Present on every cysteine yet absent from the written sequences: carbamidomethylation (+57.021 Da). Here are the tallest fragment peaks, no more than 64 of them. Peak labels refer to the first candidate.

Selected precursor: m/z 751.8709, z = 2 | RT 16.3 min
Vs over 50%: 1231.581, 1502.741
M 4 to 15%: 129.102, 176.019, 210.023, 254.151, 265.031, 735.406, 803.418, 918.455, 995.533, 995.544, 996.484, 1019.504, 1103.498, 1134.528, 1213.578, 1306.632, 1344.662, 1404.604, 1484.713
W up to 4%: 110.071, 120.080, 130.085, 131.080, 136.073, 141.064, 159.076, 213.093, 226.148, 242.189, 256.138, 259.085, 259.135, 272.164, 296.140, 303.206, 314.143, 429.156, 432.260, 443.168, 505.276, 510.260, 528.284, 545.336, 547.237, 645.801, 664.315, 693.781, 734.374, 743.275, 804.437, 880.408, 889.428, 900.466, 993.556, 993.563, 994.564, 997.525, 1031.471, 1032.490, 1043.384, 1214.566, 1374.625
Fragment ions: 432.260 [y3]; 545.336 [y4]; 803.418 [y6]; 918.455 [y7]; 1019.504 [y8]; 510.260 [y8++]; 1134.528 [y9]; 1231.581 [y10]; 1344.662 [y11]; 159.076 [b2]; 272.164 [b3]; 129.102 [y1-H2O]; 130.085 [y1-NH3]; 1213.578 [y10-H2O]; 1214.566 [y10-NH3]; 664.315 [y11-NH3++]; 141.064 [b2-H2O]; 254.151 [b3-H2O]; 131.080 [a2]; 1502.741 [parent]
Proposed peptide: GTLPDTDEEIERK (confident)
Mods: none
Formula: C62H103N17O26
Precursor error: +0.8 ppm
Matched intensity: 62%
Backbone bonds with an ion: 8 of 12
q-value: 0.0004
Source protein: Elongation factor G (fusA, A0A1C3Z3A8)
Position in protein: 289-301
Protein's organism: Bacillus thuringiensis
Order taken from the database: G1-T2, E11-K13

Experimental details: Taxonomy: Bacillus thuringiensis. Proteolysis was carried out with trypsin. Instrument for these spectra: TripleTOF 6600.